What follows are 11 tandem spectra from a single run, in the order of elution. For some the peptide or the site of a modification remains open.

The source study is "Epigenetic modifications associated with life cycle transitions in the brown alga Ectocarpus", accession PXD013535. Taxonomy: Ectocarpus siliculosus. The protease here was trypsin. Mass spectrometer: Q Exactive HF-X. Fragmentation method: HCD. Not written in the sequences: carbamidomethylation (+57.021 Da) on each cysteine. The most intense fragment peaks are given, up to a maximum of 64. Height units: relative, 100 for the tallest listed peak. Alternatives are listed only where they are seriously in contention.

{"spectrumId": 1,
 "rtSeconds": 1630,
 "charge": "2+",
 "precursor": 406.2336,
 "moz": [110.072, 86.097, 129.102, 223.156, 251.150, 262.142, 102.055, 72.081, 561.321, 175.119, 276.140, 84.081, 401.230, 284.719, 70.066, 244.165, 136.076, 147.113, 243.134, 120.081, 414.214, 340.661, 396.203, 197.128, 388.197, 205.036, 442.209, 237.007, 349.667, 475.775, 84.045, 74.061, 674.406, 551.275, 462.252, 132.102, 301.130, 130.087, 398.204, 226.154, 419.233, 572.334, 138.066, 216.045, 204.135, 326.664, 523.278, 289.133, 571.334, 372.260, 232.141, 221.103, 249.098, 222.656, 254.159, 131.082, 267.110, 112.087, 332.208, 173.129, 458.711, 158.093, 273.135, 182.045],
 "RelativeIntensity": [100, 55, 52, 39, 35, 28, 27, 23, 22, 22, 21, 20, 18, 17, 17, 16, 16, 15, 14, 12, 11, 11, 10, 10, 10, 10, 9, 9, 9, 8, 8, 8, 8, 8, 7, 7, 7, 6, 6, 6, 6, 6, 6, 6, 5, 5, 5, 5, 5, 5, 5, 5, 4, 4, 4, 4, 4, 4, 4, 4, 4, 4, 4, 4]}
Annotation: {"175.119": "y1", "462.252": "y4", "561.321": "y5", "674.406": "y6", "251.150": "b2", "158.093": "y1-NH3", "289.133": "y2-NH3", "332.208": "b3-H2O", "223.156": "a2", "72.081": "imm. V", "86.097": "imm. L/I", "110.072": "imm. H", "112.087": "imm. R-NH3"}
Peptide: HLVGVMR (probable, 95%)
Calculated mass: 810.4534 Da

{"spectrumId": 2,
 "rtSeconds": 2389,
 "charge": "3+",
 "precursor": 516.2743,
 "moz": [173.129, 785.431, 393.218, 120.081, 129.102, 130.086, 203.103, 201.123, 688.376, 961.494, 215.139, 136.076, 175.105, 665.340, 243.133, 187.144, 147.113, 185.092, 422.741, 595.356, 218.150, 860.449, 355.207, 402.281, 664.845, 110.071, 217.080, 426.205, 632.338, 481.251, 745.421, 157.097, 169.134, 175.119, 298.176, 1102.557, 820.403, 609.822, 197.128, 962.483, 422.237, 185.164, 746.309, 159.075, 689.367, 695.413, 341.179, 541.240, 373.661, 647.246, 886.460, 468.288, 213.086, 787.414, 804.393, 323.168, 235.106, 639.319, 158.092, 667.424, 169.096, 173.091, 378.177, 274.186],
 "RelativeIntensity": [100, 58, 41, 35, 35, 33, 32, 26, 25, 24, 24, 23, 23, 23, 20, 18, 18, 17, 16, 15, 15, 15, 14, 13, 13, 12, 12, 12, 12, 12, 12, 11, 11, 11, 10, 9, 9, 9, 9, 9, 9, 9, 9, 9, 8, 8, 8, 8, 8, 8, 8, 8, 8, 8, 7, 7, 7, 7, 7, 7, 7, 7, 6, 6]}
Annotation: {"147.113": "y1", "402.281": "y3", "632.338": "y5", "745.421": "y6", "860.449": "y7", "961.494": "y8", "481.251": "y8++", "609.822": "y11++", "201.123": "b2", "129.102": "y1-H2O", "130.086": "y1-NH3", "664.845": "y12-H2O++", "665.340": "y12-NH3++", "173.129": "a2"}
Peptide: TVQGTVTDLDDVRK (secure, 99%)
Calculated mass: 1545.7999 Da

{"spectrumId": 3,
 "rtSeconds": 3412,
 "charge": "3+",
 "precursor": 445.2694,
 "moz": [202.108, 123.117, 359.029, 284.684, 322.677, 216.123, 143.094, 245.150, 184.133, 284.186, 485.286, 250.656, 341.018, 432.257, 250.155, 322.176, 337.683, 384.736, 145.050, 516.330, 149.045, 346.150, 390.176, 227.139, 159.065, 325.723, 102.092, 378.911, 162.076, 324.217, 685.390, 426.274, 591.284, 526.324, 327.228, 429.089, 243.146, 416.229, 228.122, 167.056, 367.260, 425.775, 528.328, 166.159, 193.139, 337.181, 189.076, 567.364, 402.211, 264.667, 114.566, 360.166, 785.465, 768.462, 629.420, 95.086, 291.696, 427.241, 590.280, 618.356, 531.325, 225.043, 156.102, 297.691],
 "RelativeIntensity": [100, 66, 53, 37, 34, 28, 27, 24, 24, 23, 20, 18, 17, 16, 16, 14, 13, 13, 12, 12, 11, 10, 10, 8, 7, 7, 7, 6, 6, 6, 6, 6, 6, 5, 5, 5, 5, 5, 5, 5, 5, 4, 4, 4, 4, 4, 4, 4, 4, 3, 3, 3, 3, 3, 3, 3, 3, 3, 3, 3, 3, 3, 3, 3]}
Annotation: {"432.257": "y4", "531.325": "y5", "618.356": "y6", "516.330": "b4", "629.420": "b5", "250.155": "b4-NH3++", "785.465": "b7-H2O"}
Peptide: RFVLLSSVGVTR (probable, 90%)
Calculated mass: 1332.7878 Da

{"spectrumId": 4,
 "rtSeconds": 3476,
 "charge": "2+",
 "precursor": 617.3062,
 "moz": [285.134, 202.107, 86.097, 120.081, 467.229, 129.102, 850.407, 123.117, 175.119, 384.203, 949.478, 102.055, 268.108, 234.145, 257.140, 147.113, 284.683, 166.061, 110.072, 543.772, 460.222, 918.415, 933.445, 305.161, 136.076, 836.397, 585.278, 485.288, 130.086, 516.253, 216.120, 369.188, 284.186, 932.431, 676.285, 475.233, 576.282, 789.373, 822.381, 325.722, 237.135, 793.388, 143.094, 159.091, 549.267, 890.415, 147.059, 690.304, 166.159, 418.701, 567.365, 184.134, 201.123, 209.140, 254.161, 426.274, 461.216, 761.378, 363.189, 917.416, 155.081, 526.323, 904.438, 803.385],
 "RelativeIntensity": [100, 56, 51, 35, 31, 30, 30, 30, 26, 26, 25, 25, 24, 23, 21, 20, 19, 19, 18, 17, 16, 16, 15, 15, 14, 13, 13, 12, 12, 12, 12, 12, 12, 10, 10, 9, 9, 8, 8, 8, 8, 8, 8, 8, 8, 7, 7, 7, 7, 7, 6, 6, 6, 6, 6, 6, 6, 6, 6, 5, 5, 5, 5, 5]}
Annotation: {"147.113": "y1", "234.145": "y2", "363.189": "y3", "549.267": "y4", "793.388": "y6", "850.407": "y7", "949.478": "y8", "543.772": "y9++", "285.134": "b2", "384.203": "b3", "129.102": "y1-H2O", "130.086": "y1-NH3", "257.140": "a2", "102.055": "imm. E", "110.072": "imm. H", "120.081": "imm. F", "159.091": "imm. W"}
Peptide: FHVGPFWESK (secure, 99%)
Calculated mass: 1232.5978 Da

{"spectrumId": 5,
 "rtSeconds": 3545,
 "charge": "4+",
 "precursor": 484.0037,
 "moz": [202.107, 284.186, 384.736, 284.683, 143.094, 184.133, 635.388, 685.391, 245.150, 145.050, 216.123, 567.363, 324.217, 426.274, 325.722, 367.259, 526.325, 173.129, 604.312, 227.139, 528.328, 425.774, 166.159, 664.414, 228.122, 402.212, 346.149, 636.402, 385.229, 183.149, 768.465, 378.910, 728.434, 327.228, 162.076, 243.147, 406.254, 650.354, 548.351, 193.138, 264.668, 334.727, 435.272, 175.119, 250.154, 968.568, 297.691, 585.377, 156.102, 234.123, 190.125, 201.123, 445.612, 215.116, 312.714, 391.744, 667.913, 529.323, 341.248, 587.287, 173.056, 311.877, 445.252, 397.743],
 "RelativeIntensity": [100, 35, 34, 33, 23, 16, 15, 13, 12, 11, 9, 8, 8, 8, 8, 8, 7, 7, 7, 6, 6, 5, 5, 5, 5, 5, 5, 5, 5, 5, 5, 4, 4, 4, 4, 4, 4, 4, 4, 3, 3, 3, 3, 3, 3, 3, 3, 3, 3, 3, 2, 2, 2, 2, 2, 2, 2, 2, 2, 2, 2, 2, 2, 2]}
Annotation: {"567.363": "y5", "284.186": "y5++", "664.414": "y6", "650.354": "y12++", "173.056": "b2"}
Peptide: GDNFSIDNGHVLPGLIHK (uncertain, 60%)

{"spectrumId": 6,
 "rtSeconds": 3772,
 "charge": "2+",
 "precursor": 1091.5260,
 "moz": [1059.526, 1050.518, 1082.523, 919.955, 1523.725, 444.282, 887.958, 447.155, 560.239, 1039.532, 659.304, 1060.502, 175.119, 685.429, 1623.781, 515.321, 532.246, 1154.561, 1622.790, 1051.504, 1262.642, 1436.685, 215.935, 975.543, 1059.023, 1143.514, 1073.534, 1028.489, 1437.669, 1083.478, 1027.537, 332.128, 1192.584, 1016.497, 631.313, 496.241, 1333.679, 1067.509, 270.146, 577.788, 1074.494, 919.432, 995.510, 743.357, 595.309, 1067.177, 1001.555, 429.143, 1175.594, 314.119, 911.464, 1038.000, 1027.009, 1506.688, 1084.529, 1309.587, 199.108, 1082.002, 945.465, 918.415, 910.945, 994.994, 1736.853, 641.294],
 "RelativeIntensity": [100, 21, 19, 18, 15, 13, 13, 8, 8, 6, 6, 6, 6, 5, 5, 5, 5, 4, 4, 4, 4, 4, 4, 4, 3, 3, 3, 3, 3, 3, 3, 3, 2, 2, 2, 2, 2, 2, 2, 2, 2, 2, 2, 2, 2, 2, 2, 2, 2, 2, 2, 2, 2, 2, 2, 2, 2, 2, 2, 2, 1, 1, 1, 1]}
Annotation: {"175.119": "y1", "1039.532": "y8", "1154.561": "y9", "577.788": "y9++", "919.955": "y16++", "1027.009": "y18++", "743.357": "b7", "1028.489": "b10", "1143.514": "b11", "975.543": "y8-CH4SO", "1309.587": "y11-NH3", "1523.725": "y13-NH3", "887.958": "y16-CH4SO++", "910.945": "y16-H2O++", "496.241": "b5-H2O", "1059.526": "prec-CH4SO++", "1082.523": "prec-H2O++"}
Peptide: EVDIGQTLGDDEYIGM[Oxidation]VRR (probable, 90%)
Calculated mass: 2181.0372 Da

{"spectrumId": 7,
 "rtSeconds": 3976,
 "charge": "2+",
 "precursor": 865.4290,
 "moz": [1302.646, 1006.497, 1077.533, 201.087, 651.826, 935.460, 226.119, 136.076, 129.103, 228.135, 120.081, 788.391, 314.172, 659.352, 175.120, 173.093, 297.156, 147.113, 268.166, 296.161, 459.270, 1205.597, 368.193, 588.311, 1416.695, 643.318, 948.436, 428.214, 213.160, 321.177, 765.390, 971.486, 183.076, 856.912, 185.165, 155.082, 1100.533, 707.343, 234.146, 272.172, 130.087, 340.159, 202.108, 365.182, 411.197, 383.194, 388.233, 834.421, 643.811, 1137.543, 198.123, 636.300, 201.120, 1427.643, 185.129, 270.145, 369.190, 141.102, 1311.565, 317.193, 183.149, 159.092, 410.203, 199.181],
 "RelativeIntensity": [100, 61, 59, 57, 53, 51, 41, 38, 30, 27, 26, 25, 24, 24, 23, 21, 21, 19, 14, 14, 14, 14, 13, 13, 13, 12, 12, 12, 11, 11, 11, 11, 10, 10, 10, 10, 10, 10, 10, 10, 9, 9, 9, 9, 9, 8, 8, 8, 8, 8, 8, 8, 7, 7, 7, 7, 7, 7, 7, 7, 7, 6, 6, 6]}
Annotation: {"175.120": "y1", "317.193": "y3", "388.233": "y4", "459.270": "y5", "588.311": "y6", "659.352": "y7", "788.391": "y8", "935.460": "y9", "1006.497": "y10", "1077.533": "y11", "1205.597": "y12", "1302.646": "y13", "651.826": "y13++", "1416.695": "y14", "765.390": "y15++", "201.087": "b2", "314.172": "b3", "428.214": "b4", "643.318": "y13-NH3++", "183.076": "b2-H2O", "296.161": "b3-H2O", "410.203": "b4-H2O", "636.300": "b6-NH3", "707.343": "b7-NH3", "173.093": "a2", "856.912": "prec-NH3++", "185.129": "int AI", "198.123": "int PQ-CO", "226.119": "int PQ", "228.135": "int IN", "297.156": "int PQA", "368.193": "int PQAA", "411.197": "int NPQA", "120.081": "imm. F"}
Peptide: EAINPQAAFEAEAAAAR (secure, 99%)
Calculated mass: 1728.8431 Da
Looks chimeric with: SSIEDVEHALDDVSSK (2+), giving y1 147.113, y2 234.146, y3 321.177, y8 834.421, y9 971.486, b12 1311.565

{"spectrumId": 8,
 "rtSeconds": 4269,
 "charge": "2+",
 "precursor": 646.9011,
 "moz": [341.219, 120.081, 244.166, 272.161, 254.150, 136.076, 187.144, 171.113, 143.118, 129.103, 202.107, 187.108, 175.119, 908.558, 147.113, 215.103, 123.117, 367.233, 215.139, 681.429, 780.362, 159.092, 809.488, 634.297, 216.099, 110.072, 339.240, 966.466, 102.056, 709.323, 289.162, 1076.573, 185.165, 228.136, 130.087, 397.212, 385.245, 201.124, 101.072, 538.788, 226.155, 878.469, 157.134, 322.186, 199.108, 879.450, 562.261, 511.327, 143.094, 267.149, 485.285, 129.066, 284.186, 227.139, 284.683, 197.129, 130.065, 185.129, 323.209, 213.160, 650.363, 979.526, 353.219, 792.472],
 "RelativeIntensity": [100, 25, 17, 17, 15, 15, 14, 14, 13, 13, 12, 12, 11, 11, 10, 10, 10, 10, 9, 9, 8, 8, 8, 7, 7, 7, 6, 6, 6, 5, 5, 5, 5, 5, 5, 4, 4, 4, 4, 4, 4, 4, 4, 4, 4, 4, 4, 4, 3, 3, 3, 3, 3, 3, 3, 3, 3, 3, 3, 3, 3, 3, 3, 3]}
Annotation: {"147.113": "y1", "244.166": "y2", "341.219": "y3", "511.327": "y5", "681.429": "y7", "809.488": "y8", "908.558": "y9", "171.113": "b2", "272.161": "b3", "385.245": "b4", "129.103": "y1-H2O", "130.087": "y1-NH3", "226.155": "y2-H2O", "227.139": "y2-NH3", "323.209": "y3-H2O", "254.150": "b3-H2O", "367.233": "b4-H2O", "143.118": "a2", "185.165": "int IV-CO", "187.144": "int LT-CO", "197.129": "int LT-H2O", "213.160": "int IV", "215.139": "int LT", "228.136": "int VQ", "101.072": "imm. Q"}
Peptide: GLTIVQGLGIPPK (secure, 99%)
Calculated mass: 1291.7864 Da
Looks chimeric with: TNPTDLTNIFR (2+), giving y1 175.119, b2 216.099, y2 322.186, y5 650.363, y7 878.469, y8 979.526, y9 1076.573

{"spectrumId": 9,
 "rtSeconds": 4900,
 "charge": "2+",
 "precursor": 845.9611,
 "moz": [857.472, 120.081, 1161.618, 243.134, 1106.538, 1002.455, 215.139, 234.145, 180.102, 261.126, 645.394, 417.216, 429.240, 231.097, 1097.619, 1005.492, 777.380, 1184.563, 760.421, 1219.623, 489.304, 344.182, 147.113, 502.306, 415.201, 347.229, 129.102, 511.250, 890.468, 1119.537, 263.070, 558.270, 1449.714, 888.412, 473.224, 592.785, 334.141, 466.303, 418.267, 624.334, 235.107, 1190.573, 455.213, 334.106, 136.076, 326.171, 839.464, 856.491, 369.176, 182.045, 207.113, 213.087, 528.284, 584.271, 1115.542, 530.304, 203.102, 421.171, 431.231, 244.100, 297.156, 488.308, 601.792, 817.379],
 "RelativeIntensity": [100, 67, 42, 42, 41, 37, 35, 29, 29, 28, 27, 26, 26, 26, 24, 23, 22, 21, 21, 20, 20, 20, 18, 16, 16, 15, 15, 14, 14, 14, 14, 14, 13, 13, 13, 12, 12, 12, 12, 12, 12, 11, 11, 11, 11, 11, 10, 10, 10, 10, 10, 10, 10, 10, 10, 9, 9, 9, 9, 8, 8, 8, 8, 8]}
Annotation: {"147.113": "y1", "1161.618": "y11", "261.126": "b2", "417.216": "b4", "530.304": "b5", "129.102": "y1-H2O", "1097.619": "y11-CH4SO", "466.303": "b5-CH4SO", "502.306": "a5"}
Peptide: LM[Oxidation]VGLPGLATDVITM[Oxidation]K (probable, 90%)
Calculated mass: 1689.9045 Da

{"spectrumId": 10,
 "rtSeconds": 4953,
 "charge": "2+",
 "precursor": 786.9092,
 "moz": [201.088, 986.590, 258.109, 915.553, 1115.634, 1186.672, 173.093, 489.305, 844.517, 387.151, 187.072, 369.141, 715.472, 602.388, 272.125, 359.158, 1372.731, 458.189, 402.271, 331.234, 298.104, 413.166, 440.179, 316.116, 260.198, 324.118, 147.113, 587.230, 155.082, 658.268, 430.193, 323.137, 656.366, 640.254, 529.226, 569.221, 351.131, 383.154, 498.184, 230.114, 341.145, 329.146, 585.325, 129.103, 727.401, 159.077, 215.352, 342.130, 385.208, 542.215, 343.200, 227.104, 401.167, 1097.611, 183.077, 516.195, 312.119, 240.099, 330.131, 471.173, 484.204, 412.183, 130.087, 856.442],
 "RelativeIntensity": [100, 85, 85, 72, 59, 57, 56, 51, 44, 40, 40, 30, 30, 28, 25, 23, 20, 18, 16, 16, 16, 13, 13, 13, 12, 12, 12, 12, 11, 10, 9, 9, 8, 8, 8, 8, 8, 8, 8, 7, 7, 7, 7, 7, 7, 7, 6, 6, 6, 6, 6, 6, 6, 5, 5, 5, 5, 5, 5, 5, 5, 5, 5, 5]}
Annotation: {"147.113": "y1", "260.198": "y2", "331.234": "y3", "402.271": "y4", "489.305": "y5", "602.388": "y6", "715.472": "y7", "844.517": "y8", "915.553": "y9", "986.590": "y10", "1115.634": "y11", "1186.672": "y12", "1372.731": "y14", "201.088": "b2", "258.109": "b3", "387.151": "b4", "458.189": "b5", "587.230": "b6", "658.268": "b7", "129.103": "y1-H2O", "130.087": "y1-NH3", "585.325": "y12-NH3++", "183.077": "b2-H2O", "240.099": "b3-H2O", "369.141": "b4-H2O", "440.179": "b5-H2O", "569.221": "b6-H2O", "640.254": "b7-H2O", "173.093": "a2", "230.114": "a3", "359.158": "a4", "430.193": "a5", "159.077": "int SA", "187.072": "int EG", "272.125": "int AEA", "298.104": "int EGE-H2O", "312.119": "int EAE-H2O", "316.116": "int EGE", "330.131": "int EAE", "343.200": "int ISAA", "385.208": "int AAEL", "401.167": "int EAEA"}
Peptide: AEGEAEAAELISAALK (secure, 99%)
Calculated mass: 1571.8043 Da

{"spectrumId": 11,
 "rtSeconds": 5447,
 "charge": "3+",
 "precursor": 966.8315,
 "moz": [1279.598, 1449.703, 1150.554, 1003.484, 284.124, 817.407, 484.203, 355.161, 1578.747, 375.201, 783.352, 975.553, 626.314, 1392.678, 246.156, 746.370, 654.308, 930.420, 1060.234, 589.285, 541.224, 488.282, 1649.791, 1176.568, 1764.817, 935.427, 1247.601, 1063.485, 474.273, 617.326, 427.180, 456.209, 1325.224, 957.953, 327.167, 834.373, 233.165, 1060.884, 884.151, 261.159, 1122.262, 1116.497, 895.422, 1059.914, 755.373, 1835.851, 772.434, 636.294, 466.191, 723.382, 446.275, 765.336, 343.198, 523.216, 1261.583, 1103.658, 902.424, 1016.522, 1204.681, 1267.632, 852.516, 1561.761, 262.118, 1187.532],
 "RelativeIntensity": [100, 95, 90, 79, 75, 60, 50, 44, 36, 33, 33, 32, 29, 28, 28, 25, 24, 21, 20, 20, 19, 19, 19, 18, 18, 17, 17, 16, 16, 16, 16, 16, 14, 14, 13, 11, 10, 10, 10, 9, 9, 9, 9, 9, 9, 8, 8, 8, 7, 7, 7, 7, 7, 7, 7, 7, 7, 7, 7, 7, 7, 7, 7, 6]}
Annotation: {"246.156": "y2", "474.273": "y4", "589.285": "y5", "834.373": "y7", "935.427": "y8", "1063.485": "y9", "1176.568": "y10", "1247.601": "y11", "852.516": "b7", "1267.632": "b12"}
Peptide: WRSPLVIGADGDISALAIQTNMDDLAR (probable, 90%)
Calculated mass: 2897.4705 Da